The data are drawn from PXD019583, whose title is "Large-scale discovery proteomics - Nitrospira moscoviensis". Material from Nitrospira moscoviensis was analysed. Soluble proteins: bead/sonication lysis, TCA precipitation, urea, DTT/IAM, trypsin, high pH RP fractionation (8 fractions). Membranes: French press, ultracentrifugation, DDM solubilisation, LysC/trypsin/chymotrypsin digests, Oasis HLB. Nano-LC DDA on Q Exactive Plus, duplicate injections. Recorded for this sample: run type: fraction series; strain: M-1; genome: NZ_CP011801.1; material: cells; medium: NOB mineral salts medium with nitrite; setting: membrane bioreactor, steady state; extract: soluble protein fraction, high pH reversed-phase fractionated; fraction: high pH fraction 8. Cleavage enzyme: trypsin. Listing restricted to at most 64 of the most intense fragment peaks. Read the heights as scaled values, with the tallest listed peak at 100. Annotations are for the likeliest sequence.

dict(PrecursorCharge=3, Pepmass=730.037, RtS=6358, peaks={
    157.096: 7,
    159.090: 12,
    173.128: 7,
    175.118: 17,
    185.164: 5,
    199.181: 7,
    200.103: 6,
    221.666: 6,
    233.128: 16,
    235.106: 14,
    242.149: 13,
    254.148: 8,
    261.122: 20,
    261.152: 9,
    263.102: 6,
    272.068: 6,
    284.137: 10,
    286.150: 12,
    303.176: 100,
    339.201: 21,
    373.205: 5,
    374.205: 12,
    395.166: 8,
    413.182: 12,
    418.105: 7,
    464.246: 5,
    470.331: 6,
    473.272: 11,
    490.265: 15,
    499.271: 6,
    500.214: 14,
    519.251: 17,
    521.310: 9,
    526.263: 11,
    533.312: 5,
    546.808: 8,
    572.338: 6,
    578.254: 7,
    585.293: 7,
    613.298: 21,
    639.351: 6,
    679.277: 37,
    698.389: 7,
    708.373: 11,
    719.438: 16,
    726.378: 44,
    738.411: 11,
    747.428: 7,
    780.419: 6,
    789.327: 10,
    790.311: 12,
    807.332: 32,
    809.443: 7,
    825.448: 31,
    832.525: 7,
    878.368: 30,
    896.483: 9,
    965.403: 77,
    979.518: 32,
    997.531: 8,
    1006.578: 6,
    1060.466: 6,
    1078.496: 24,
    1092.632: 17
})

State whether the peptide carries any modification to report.
Yes: carbamidomethylation on C15.

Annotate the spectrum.
175.118 y1, 303.176 y2, 519.251 y4, 679.277 y5, 807.332 y6, 878.368 y7, 965.403 y8, 1078.496 y9, 500.214 b4, 613.298 b5, 726.378 b6, 825.448 b7, 896.483 b8, 997.531 b9, 286.150 y2-NH3, 789.327 y6-H2O, 790.311 y6-NH3, 395.166 y6-H2O²⁺, 1060.466 y9-H2O, 708.373 b6-H2O, 979.518 b9-H2O, 157.096 a2, 698.389 a6, 200.103 internal-AQ, 284.137 internal-PW, 413.182 internal-PWE, 526.263 internal-PWEL, 639.351 internal-PWELL, 738.411 internal-PWELLV, 159.090 Imm-W

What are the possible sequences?
SPWELLVATILSAQC(+57.02)TDQR (firm)

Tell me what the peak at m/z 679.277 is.
m/z 679.277 corresponds to y5, i.e. the last 5 residues (CTDQR), charge 1+.

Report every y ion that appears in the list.
y1, y2, y4, y5, y6, y7, y8 and y9.

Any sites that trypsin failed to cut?
Zero missed sites.

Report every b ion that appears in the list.
b4, b5, b6, b7, b8 and b9.